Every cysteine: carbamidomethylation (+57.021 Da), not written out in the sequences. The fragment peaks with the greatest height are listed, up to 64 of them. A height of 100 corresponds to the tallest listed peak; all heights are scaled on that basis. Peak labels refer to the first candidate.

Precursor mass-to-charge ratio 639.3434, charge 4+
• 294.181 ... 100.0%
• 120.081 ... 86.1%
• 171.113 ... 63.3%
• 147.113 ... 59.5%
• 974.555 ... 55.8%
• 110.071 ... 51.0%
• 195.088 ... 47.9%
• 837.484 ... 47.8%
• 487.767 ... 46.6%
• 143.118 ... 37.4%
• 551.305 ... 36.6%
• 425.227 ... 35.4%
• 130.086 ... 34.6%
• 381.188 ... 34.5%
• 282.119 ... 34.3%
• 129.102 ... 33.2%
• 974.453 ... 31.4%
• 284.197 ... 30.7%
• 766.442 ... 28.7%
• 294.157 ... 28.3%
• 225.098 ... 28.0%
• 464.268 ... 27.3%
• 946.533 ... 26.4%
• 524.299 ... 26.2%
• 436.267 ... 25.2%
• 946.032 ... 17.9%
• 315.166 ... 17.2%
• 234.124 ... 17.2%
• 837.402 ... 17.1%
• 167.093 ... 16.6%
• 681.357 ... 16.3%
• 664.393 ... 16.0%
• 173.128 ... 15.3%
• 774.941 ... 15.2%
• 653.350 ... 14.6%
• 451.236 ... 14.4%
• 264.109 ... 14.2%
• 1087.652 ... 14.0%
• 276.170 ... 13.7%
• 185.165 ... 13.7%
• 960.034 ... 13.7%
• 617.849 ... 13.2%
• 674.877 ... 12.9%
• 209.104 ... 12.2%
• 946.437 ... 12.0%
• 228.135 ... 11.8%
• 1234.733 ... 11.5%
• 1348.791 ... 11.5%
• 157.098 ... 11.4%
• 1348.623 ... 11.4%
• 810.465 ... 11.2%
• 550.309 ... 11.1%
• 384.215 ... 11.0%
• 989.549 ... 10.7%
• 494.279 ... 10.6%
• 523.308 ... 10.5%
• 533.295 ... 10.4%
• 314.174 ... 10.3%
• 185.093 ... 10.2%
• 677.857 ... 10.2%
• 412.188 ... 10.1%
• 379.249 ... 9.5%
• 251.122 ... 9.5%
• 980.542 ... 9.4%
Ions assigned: 110.071 [imm. H] | 120.081 [imm. F] | 129.102 [y1-H2O] | 130.086 [y1-NH3] | 143.118 [a2] | 147.113 [y1] | 171.113 [b2] | 264.109 [GHS-H2O internal] | 276.170 [y2-H2O] | 282.119 [GHS internal] | 284.197 [b3] | 294.157 [VGH internal] | 294.181 [y2] | 314.174 [ALE internal] | 315.166 [SLN internal] | 381.188 [VGHS internal] | 425.227 [y3]
Ranking:
1. LGLVGHSPSSASLNFLHALEVMFK (prob. 90%)
Calculated mass: 2553.3414 Da
Precursor error: +1.2 ppm
Matched intensity: 44%
Precursor neutral mass: 2553.344 Da
Order not shown by the fragments: L1-G2, V4-V21

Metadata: Derived from Homo sapiens. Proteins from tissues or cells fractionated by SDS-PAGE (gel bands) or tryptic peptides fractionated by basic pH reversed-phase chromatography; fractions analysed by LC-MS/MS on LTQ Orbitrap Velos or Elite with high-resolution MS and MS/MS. Experimental condition: clinical group: histologically normal; time: adult; material: adrenal gland; extract: SDS-PAGE gel protein fractionation; method: gel fractionation, LTQ Orbitrap Elite; fraction: 14. Digestion of the proteins employed trypsin. Fragmented by HCD.